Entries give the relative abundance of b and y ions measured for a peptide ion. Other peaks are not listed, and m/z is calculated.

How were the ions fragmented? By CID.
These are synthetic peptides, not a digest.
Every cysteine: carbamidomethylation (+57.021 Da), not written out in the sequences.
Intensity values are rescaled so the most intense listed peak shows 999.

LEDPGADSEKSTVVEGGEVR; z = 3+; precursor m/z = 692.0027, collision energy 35
202.119/1 "y3++"
243.134/80 "b2+"
259.140/1 "y5++"
274.187/49 "y2+"
323.661/7 "y6++"
358.161/166 "b3+"
373.196/36 "y7++"
403.230/14 "y3+"
422.730/13 "y8++"
455.214/6 "b4+"
460.251/72 "y4+"
512.235/18 "b5+"
517.273/324 "y5+"
521.738/5 "b10++"
565.254/14 "b11++"
580.817/35 "y11++"
583.272/47 "b6+"
615.778/56 "b12++"
645.338/10 "y12++"
646.315/310 "y6+"
665.312/240 "b13++"
698.299/26 "b7+"
714.846/64 "b14++"
745.384/304 "y7+"
746.368/214 "y14++"
779.368/194 "b15++"
781.886/22 "y15++"
785.331/7 "b8+"
807.878/52 "b16++"
810.397/57 "y16++"
836.389/20 "b17++"
844.452/82 "y8+"
858.924/999 "y17++"
900.910/46 "b18++"
914.374/32 "b9+"
916.437/856 "y18++"
945.500/15 "y9+"
950.445/18 "b19++"
980.958/72 "y19++"
1032.532/17 "y10+"
1042.469/12 "b10+"
1129.501/7 "b11+"
1160.627/1 "y11+"
1230.548/12 "b12+"
1329.617/25 "b13+"
1376.702/4 "y13+"
1428.685/3 "b14+"

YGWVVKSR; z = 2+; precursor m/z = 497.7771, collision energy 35
175.119/36 "y1+"
221.092/40 "b2+"
245.161/81 "y4++"
262.151/120 "y2+"
294.695/32 "y5++"
367.205/10 "b6++"
387.735/700 "y6++"
390.246/376 "y3+"
407.171/530 "b3+"
410.721/6 "b7++"
416.245/489 "y7++"
489.314/999 "y4+"
506.240/123 "b4+"
588.383/717 "y5+"
605.308/73 "b5+"
733.403/10 "b6+"
774.462/101 "y6+"
820.435/24 "b7+"
831.484/60 "y7+"

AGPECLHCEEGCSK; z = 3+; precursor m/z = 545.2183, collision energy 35
197.591/1 "y3++"
226.102/7 "y4++"
226.119/7 "b3+"
234.145/6 "y2+"
355.145/30 "y6++"
355.161/30 "b4+"
383.171/14 "b7++"
394.175/2 "y3+"
435.160/40 "y7++"
451.197/45 "y4+"
527.708/49 "b9++"
560.232/127 "y9++"
580.240/47 "y5+"
592.229/31 "b10++"
620.740/2 "b11++"
628.276/27 "b6+"
640.247/401 "y10++"
704.768/231 "y11++"
709.282/30 "y6+"
744.271/19 "b13++"
753.294/999 "y12++"
765.335/15 "b7+"
781.805/216 "y13++"
869.313/44 "y7+"
925.365/1 "b8+"
1006.372/4 "y8+"
1054.408/1 "b9+"
1119.456/2 "y9+"
1183.451/1 "b10+"
1279.486/1 "y10+"

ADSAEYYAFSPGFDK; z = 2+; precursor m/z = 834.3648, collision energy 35
262.140/22 "y2+"
274.103/8 "b3+"
345.140/11 "b4+"
399.195/1 "y7++"
409.208/25 "y3+"
466.230/24 "y4+"
474.183/66 "b5+"
516.245/1 "y9++"
563.282/677 "y5+"
637.246/162 "b6+"
650.314/999 "y6+"
662.298/7 "y11++"
697.817/8 "y12++"
741.333/42 "y13++"
797.383/392 "y7+"
800.310/194 "b7+"
868.420/524 "y8+"
871.347/215 "b8+"
1018.415/484 "b9+"
1031.483/515 "y9+"
1105.447/329 "b10+"
1194.547/301 "y10+"
1202.500/5 "b11+"
1259.521/14 "b12+"
1323.589/96 "y11+"
1394.626/17 "y12+"
1406.590/49 "b13+"
1481.658/5 "y13+"
1521.617/23 "b14+"
1596.685/1 "y14+"

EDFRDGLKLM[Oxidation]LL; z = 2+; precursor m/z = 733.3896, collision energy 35
245.077/12 "b2+"
245.186/12 "y2+"
392.145/33 "b3+"
392.221/33 "y3+"
402.257/2 "y7++"
417.193/1 "b7++"
481.241/8 "b8++"
505.305/32 "y4+"
537.783/46 "b9++"
537.821/46 "y9++"
548.246/27 "b4+"
611.300/999 "b10++"
611.355/999 "y10++"
633.400/39 "y5+"
663.273/61 "b5+"
667.842/87 "b11++"
668.868/73 "y11++"
720.295/10 "b6+"
746.484/2 "y6+"
803.506/43 "y7+"
833.379/112 "b7+"
918.533/13 "y8+"
961.474/103 "b8+"
1074.558/77 "b9+"
1074.634/77 "y9+"
1221.593/6 "b10+"
1221.702/6 "y10+"
1334.677/1 "b11+"
1336.729/1 "y11+"

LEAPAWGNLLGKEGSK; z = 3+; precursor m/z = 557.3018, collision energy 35
234.145/1 "y2+"
243.134/125 "b2+"
274.656/1 "y5++"
291.166/2 "y3+"
303.166/1 "y6++"
314.171/52 "b3+"
359.708/3 "y7++"
411.224/2 "b4+"
416.250/1 "y8++"
420.209/2 "y4+"
473.272/2 "y9++"
482.261/5 "b5+"
501.783/14 "y10++"
548.304/17 "y5+"
594.822/12 "y11++"
605.325/8 "y6+"
630.341/17 "y12++"
668.340/6 "b6+"
678.867/520 "y13++"
690.370/4 "b13++"
714.386/999 "y14++"
718.409/6 "y7+"
725.362/3 "b7+"
762.396/2 "b15++"
778.907/133 "y15++"
831.493/1 "y8+"
839.405/2 "b8+"
945.536/1 "y9+"
952.489/2 "b9+"
1002.558/1 "y10+"
1065.573/1 "b10+"
1188.637/1 "y11+"

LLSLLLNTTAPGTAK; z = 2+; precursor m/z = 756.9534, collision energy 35
218.150/8 "y2+"
227.175/9 "b2+"
314.207/43 "b3+"
319.198/18 "y3+"
323.182/2 "y7++"
373.706/1 "y8++"
376.219/18 "y4+"
427.292/73 "b4+"
473.272/999 "y5+"
487.269/1 "y10++"
540.376/167 "b5+"
543.811/4 "y11++"
544.309/368 "y6+"
600.353/20 "y12++"
643.869/72 "y13++"
645.357/208 "y7+"
653.460/189 "b6+"
700.411/19 "y14++"
746.404/136 "y8+"
767.503/20 "b7+"
860.447/450 "y9+"
868.550/79 "b8+"
969.598/114 "b9+"
973.531/411 "y10+"
1040.635/336 "b10+"
1086.615/120 "y11+"
1137.688/8 "b11+"
1194.709/17 "b12+"
1199.699/22 "y12+"
1286.731/47 "y13+"
1295.757/28 "b13+"
1366.794/23 "b14+"
1399.816/1 "y14+"

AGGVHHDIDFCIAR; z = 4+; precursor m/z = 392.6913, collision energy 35
123.582/7 "y2++"
129.066/13 "b2+"
175.119/29 "y1+"
180.124/44 "y3++"
186.087/7 "b3+"
187.096/6 "b6+++"
211.611/6 "b5++"
225.438/4 "b7+++"
246.156/717 "y2+"
260.139/80 "y4++"
263.133/275 "b8+++"
280.140/5 "b6++"
285.156/4 "b4+"
301.475/26 "b9+++"
333.673/35 "y5++"
337.654/10 "b7++"
350.498/47 "b10+++"
359.240/869 "y3+"
382.850/51 "y9+++"
403.842/317 "b11+++"
422.215/6 "b5+"
428.536/9 "y10+++"
441.536/153 "b12+++"
451.709/233 "b9++"
461.559/4 "y11+++"
465.215/27 "b13+++"
480.566/30 "y12+++"
499.574/27 "y13+++"
519.271/48 "y4+"
525.244/489 "b10++"
573.772/6 "y9++"
605.259/999 "b11++"
642.301/1 "y10++"
661.801/18 "b12++"
666.339/2 "y5+"
674.300/1 "b7+"
697.320/76 "b13++"
720.346/1 "y12++"
781.366/1 "y6+"
787.385/3 "b8+"
902.411/3 "b9+"
1049.480/2 "b10+"